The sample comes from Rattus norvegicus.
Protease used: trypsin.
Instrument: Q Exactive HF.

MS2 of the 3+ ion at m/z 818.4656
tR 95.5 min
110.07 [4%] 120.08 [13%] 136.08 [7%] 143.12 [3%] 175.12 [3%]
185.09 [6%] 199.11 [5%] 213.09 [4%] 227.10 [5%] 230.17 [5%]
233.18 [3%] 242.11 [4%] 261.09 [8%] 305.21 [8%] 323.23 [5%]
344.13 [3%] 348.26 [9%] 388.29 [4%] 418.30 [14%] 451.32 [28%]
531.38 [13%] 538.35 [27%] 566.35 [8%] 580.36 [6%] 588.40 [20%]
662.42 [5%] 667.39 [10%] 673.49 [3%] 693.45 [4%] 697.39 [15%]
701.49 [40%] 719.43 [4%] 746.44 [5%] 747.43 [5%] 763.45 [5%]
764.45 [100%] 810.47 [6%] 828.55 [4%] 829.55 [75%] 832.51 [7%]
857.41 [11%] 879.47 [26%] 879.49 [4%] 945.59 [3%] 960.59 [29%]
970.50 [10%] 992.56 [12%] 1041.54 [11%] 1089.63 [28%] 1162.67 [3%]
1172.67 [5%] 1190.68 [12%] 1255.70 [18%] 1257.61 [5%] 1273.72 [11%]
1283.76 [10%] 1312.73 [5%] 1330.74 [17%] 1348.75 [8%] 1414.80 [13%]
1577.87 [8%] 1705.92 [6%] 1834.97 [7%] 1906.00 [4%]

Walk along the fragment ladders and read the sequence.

Taking the precursor at m/z 818.4656 with its charge of 3+, we get a neutral mass of 2452.375 Da.

Stepping through the y ions from the C-terminus, beginning from water plus a proton (19.018):
y1 451.32: +432.30 = K(+304.21)
y2 538.35: +87.03 = S
y3 667.39: +129.04 = E
y4 764.45: +97.06 = P
y5 879.47: +115.02 = D
y6 992.56: +113.09 = L/I
y8 1162.67: +170.11 = possibly A + V, or G + L/I (order not shown)
Whole peptide (MH+) minus the last y ion: 1290.71 = residues left unassigned

Reading the b ions from the N-terminus, with a proton (1.007) as the start:
b1 418.30: +417.29 = L/I with the terminal +304.21
b2 531.38: +113.08 = L/I
b3 588.40: +57.02 = G
b4 701.49: +113.09 = L/I
b5 829.55: +128.06 = Q
b6 960.59: +131.04 = M
b7 1089.63: +129.04 = E
b8 1190.68: +101.05 = T
b10 1348.75: +158.07 = possibly A + S, or G + T (order not shown)

Between the cleavages of b 1190.68 and y 1162.67, by the precursor mass: 101.04 = T
Between the cleavages of b 1348.75 and y 1162.67, by the precursor mass: 57.03 = G
Between the cleavages of b 1348.75 and y 992.56, by the precursor mass: 113.08 = L/I

For the matched peptide, [TMTpro]-LIGLQMETTGLLDPESK[TMTpro], the calculated mass is 2452.374 Da. The ladders do not distinguish L from I.

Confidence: high, 99%
Peak annotations:
185.09 → internal-DP-CO
199.11 → internal-PE-CO
213.09 → internal-DP
227.10 → internal-PE
261.09 → internal-ME
305.21 → whole tag
418.30 → b1
451.32 → y1
531.38 → b2
538.35 → y2
588.40 → b3
667.39 → y3
673.49 → a4
701.49 → b4
746.44 → y4-H2O
747.43 → y4-NH3
764.45 → y4
829.55 → b5
879.47 → y5
960.59 → b6
992.56 → y6
1089.63 → b7
1162.67 → y8
1172.67 → b8-H2O
1190.68 → b8
1273.72 → b9-H2O
1330.74 → b10-H2O
1348.75 → b10
Looks chimeric with: [TMTpro]-SGTFC[Carbamidomethyl]LADTC[Carbamidomethyl]LLLMDK[TMTpro], 3+, precursor 818.43. Ions: y2 566.35, b4 697.39, y4 810.47, b5 857.41, b6 970.50, b7 1041.54, b9 1257.61